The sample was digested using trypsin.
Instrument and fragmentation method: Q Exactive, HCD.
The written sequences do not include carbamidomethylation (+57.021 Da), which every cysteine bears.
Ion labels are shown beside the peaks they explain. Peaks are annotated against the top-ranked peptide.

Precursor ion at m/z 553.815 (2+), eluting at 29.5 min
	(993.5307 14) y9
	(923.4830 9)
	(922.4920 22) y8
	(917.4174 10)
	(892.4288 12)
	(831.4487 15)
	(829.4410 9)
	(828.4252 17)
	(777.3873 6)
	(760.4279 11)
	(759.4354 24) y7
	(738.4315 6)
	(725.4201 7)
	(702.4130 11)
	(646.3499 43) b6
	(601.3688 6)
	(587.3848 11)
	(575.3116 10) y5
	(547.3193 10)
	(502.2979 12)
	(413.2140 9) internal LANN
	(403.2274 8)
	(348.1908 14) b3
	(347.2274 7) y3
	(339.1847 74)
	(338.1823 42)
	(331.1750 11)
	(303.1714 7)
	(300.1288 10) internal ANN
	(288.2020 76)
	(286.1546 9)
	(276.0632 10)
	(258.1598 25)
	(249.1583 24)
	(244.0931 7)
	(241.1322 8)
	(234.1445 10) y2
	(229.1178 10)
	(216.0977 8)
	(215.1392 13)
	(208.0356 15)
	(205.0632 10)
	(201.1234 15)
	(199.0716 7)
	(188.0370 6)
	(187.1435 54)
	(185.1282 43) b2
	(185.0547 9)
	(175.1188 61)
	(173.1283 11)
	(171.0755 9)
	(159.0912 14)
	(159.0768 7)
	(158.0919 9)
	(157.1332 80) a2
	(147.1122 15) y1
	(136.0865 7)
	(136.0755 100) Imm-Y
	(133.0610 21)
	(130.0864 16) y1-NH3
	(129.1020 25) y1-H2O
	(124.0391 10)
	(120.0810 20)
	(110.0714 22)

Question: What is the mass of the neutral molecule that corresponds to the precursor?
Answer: In daltons, 1105.615, from (m/z − 1.00728) × 2.

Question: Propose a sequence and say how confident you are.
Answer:
  IAYLANNLSK | very high

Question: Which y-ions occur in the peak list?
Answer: y1, y2, y3, y5, y7, y8 and y9.

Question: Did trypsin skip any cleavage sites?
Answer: None present.

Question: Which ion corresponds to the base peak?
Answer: The peak at m/z 136.0755 is assigned to Imm-Y, which represents the immonium ion of tyrosine.